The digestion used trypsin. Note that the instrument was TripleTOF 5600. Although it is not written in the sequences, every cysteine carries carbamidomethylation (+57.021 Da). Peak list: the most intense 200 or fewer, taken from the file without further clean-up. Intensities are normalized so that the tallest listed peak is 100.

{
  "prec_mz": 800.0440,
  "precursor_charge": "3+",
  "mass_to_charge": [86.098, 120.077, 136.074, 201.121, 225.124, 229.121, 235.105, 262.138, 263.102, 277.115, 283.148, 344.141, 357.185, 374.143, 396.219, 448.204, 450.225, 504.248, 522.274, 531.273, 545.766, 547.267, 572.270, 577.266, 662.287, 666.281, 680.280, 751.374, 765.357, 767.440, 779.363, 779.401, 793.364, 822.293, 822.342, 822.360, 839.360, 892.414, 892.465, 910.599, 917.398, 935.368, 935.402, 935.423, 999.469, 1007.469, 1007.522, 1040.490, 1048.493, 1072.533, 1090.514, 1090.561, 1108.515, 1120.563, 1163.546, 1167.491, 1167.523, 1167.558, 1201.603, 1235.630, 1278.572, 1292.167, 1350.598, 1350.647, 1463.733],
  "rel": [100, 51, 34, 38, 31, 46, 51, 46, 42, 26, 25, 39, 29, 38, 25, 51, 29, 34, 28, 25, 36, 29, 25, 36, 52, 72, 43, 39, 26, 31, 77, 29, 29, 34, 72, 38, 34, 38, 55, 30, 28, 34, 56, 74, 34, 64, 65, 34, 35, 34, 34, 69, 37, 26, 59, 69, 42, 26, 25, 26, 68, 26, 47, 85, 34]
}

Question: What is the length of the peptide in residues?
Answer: The peptide has 22 residues.

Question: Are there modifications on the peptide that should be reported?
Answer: No reportable modification.

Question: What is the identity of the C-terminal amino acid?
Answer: Lysine (K).

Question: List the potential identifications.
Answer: LEHGDGGILDLDDILCDVADDK (near certain, 99%)

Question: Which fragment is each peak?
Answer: 86.10 [L/I immonium] | 225.12 [b2-H2O] | 262.14 [y2] | 448.20 [y4] | 504.25 [b10++] | 547.27 [y5] | 662.29 [y6] | 666.28 [b7] | 751.37 [a8] | 779.36 [b8] | 822.34 [y7] | 892.47 [b9] | 917.40 [y8-H2O] | 935.42 [y8] | 1007.47 [b10] | 1048.49 [y9] | 1120.56 [b11] | 1163.55 [y10] | 1278.57 [y11] | 1350.60 [b13]

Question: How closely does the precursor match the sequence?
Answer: Computed m/z 800.0408, giving +4.0 ppm error.

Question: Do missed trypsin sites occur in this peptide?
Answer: No missed cleavages.

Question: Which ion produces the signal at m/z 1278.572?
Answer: Identity of m/z 1278.572: y11 - the last 11 residues (DDILCDVADDK), charge 1+.